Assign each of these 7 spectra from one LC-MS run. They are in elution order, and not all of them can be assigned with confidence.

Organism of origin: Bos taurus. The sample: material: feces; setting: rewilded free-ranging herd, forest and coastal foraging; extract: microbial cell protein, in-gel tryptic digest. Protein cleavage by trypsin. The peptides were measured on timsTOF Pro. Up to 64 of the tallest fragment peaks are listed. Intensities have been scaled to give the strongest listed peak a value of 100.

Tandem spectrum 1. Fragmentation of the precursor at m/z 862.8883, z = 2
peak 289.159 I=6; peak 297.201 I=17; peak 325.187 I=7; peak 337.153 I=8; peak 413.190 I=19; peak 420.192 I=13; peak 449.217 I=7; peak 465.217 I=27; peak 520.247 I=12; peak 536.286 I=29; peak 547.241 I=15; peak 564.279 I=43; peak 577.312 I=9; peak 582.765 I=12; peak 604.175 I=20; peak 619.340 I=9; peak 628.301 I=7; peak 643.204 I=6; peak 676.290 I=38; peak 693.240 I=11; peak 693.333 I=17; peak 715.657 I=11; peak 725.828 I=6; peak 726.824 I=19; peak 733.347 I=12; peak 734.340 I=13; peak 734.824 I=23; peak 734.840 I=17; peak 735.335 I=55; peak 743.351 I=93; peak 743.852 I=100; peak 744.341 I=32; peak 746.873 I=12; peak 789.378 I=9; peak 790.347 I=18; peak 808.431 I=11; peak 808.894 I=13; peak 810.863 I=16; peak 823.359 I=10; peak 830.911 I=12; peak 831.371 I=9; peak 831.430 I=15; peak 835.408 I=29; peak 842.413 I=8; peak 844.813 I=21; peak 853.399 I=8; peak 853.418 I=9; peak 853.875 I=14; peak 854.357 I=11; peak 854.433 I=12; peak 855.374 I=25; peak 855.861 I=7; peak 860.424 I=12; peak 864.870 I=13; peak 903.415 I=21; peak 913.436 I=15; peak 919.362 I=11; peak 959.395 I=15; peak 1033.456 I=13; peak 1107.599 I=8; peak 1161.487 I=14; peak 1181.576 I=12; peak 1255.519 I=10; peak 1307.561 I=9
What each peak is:
289.16: y2
325.19: internal PQV
337.15: b3
465.22: b4
536.29: a5
547.24: y4
564.28: b5
676.29: y5
693.33: b6
734.34: y12-H2O++
734.82: y12-NH3++
734.84: y12-H2O++ isotope
743.35: y12++
743.85: y12++ isotope
789.38: y6
853.88: precursor-H2O++
903.42: y7
919.36: b8-NH3
1161.49: y9
1307.56: b11
Peptide call: (-17.03)-QQPQVEENLEEENR
Probability: 99%
Lower-ranked matches: none
Matched intensity: 45%
Species: Bos taurus
Precursor neutral mass: 1723.762 Da

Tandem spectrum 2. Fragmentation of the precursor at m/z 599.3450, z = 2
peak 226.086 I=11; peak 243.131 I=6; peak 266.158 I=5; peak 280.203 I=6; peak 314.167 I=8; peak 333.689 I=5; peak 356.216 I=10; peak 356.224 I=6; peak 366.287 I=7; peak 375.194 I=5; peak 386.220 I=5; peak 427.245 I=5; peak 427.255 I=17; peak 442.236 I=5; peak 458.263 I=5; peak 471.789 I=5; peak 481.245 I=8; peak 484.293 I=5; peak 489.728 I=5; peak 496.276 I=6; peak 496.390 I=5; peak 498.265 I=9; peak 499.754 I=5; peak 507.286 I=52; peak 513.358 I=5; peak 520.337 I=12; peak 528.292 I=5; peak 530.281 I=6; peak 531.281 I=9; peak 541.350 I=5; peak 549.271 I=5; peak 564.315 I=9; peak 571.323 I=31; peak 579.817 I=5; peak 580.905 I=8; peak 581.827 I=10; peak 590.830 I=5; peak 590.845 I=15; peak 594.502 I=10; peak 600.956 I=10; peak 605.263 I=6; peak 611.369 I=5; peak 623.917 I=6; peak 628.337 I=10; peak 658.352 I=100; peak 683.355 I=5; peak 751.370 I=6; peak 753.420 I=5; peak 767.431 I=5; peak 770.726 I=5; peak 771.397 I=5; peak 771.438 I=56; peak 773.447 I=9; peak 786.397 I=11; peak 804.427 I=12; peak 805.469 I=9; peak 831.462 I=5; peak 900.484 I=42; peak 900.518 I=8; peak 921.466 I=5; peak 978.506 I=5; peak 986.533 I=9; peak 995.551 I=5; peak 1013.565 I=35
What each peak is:
280.20: b3-H2O
386.22: y7++
427.26: b4
442.24: y8-NH3++
484.29: y4
507.29: y9++
571.32: y5
590.83: precursor-NH3++
658.35: y6
753.42: y7-H2O
771.44: y7
900.48: y8
995.55: y9-H2O
1013.57: y9
Peptide call: ALLEISSSLHK
Probability: 99%
Lower-ranked matches: none
Matched intensity: 51%
Species: Bos taurus
Precursor neutral mass: 1196.675 Da

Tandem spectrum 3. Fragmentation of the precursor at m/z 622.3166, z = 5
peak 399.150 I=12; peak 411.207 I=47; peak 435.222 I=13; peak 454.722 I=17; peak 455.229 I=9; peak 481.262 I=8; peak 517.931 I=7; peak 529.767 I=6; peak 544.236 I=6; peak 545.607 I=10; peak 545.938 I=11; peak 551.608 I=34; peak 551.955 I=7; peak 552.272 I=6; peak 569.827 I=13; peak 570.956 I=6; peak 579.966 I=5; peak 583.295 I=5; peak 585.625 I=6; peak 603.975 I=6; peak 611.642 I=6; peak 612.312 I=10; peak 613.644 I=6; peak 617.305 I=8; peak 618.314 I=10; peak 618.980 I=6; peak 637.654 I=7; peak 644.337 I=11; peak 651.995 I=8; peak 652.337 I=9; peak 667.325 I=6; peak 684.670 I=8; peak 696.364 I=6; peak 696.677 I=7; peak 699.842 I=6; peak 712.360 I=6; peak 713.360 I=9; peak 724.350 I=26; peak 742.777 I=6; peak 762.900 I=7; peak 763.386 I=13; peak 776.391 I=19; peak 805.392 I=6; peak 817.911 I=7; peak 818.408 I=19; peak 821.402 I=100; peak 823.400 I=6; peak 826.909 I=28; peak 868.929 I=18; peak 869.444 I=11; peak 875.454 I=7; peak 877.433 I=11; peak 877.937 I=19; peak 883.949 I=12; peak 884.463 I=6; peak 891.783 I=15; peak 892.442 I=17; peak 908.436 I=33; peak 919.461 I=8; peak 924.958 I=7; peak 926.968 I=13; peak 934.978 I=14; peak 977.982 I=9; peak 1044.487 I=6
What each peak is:
399.15: internal PGDE
411.21: y7++
435.22: b4
454.72: y8++
583.30: b10++
617.31: y11-NH3++
667.33: y5
724.35: y6
821.40: y7
891.78: y23+++
908.44: y8
Peptide call: GYLTPNYEVKGHRDVQQTLSPGDELYK
Probability: 60%
Lower-ranked matches: none
Precursor neutral mass: 3106.547 Da

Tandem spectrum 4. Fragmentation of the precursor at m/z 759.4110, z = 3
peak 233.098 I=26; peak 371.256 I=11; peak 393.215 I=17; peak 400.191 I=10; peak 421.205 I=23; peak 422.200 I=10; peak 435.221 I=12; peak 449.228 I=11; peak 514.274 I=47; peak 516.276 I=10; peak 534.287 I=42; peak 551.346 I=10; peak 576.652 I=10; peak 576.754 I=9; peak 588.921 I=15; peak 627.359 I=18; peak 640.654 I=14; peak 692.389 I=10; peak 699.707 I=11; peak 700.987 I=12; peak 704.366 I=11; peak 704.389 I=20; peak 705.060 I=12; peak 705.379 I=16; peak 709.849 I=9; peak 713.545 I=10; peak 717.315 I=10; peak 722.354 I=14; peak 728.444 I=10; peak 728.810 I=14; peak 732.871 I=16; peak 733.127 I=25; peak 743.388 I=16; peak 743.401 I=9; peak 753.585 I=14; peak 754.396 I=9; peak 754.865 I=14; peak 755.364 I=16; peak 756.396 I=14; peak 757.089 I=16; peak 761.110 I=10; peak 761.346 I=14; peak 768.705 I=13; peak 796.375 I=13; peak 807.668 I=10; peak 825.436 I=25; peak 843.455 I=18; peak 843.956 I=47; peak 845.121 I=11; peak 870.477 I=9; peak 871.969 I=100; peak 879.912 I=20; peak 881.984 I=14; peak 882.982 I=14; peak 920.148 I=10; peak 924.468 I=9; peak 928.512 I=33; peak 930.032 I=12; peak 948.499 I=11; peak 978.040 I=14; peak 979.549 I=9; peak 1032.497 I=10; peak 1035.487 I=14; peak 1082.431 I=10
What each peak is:
393.22: a4
400.19: y4-NH3
421.21: b4
514.27: y5
516.28: b5-H2O
534.29: b5
627.36: y6
704.37: b13++
756.40: y7
825.44: b15++
843.46: y15++
871.97: y16++
881.98: b16++
928.51: y17++
978.04: y18++
Peptide call: YSAVLGPERPSHLLELPGGQR
Probability: 90%
Lower-ranked matches: none
Matched intensity: 38%
Species: Bos taurus
Precursor neutral mass: 2275.211 Da

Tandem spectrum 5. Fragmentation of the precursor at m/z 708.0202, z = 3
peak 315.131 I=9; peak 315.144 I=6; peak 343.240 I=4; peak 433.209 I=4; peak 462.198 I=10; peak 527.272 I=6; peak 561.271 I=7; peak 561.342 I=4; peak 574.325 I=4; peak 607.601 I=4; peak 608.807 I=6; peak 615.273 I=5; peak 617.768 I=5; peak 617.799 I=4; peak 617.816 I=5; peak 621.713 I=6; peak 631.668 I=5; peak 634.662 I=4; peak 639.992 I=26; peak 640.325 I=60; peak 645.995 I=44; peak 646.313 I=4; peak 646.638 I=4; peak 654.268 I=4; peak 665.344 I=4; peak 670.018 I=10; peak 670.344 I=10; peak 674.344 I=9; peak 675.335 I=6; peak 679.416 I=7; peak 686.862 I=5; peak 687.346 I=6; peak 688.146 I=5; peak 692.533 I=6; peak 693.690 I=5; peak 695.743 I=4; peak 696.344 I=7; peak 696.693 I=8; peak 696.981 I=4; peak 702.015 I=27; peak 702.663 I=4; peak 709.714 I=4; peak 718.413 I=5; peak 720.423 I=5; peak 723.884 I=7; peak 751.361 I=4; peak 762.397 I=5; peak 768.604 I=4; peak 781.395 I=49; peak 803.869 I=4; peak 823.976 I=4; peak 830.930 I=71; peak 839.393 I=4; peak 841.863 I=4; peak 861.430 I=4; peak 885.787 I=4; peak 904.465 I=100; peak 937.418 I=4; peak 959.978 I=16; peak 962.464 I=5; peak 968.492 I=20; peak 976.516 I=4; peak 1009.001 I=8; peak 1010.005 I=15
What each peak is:
315.13: b3
462.20: b4
561.27: b5
608.81: y11-H2O++
617.80: y11++
646.00: y17+++
665.34: y12-H2O++
674.34: y12++
679.42: y6
702.02: precursor-H2O+++
723.88: y13++
781.40: y14++
830.93: y15++
904.47: y16++
959.98: y17-NH3++
968.49: y17++
Peptide call: DAQFVDVIHSDTDALGYKK
Probability: 90%
Lower-ranked matches: none
Matched intensity: 55%
Species: Bos taurus
Precursor neutral mass: 2121.039 Da

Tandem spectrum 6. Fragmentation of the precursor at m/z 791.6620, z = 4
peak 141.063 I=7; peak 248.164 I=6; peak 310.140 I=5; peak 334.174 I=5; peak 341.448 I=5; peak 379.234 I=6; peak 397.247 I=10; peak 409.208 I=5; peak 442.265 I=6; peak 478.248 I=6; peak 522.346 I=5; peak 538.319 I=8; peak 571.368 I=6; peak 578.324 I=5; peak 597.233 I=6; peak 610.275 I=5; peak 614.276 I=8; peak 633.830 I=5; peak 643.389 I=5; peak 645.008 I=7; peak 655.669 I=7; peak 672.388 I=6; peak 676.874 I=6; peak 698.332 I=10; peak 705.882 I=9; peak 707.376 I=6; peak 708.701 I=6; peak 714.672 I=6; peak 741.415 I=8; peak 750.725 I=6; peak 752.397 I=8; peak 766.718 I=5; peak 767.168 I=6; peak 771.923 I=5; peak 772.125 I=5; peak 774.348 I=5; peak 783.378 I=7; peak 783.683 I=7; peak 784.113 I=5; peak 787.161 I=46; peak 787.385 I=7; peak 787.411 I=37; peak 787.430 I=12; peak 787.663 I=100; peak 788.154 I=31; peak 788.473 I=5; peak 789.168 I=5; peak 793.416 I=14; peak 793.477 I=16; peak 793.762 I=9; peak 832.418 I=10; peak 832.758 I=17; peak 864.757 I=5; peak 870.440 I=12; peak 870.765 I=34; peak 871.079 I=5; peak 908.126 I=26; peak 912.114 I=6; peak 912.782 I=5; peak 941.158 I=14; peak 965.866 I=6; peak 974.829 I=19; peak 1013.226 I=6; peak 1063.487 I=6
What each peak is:
248.16: y2
442.27: b4
478.25: y8++
538.32: b5-NH3
645.01: y17+++
698.33: y6
787.16: precursor-H2O++++
787.41: precursor-NH3++++
787.66: precursor-NH3++++ isotope
832.42: y23+++
832.76: y23+++ isotope
870.44: y24+++
908.13: y25+++
941.16: y26+++
974.83: y27+++
Peptide call: QLTVLNGAM(+15.99)VSTPHYSPGLLIEKTDAYTK
Probability: 90%
Lower-ranked matches: none
Matched intensity: 46%
Precursor neutral mass: 3162.619 Da

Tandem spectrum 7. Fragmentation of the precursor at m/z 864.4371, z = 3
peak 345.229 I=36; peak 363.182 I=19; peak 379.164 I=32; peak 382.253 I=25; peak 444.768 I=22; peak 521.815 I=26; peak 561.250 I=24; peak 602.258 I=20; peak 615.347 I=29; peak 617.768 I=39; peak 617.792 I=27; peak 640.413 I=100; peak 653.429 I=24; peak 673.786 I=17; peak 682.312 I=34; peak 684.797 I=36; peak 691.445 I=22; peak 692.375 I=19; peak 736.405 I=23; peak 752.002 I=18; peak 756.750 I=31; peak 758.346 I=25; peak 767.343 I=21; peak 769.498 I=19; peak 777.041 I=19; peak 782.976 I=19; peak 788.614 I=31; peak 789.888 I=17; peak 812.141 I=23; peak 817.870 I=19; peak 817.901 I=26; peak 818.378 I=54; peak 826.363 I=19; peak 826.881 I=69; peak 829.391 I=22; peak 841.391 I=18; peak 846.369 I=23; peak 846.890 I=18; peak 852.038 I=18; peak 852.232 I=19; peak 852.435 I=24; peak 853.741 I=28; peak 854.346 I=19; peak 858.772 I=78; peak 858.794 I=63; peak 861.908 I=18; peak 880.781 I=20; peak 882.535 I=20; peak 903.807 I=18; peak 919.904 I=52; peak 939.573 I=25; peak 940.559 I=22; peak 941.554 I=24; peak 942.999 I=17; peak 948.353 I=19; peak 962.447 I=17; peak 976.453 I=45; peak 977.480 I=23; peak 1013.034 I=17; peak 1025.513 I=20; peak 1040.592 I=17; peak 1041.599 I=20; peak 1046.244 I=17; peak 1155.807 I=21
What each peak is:
345.23: y3
561.25: b10++
602.26: b5
617.79: b11++
640.41: y6
682.31: b12++
767.34: b14-H2O++
817.87: b15-H2O++
826.88: b15++
846.37: b16-H2O++
858.77: precursor-NH3+++
882.54: y8
919.90: b17++
939.57: y9
976.45: b18++
1040.59: y10
1041.60: y10 isotope
Peptide call: TFSHELSDFGLESTTGEIPVVAVR
Probability: 90%
Lower-ranked matches: none
Matched intensity: 36%
Species: Bos taurus
Precursor neutral mass: 2590.289 Da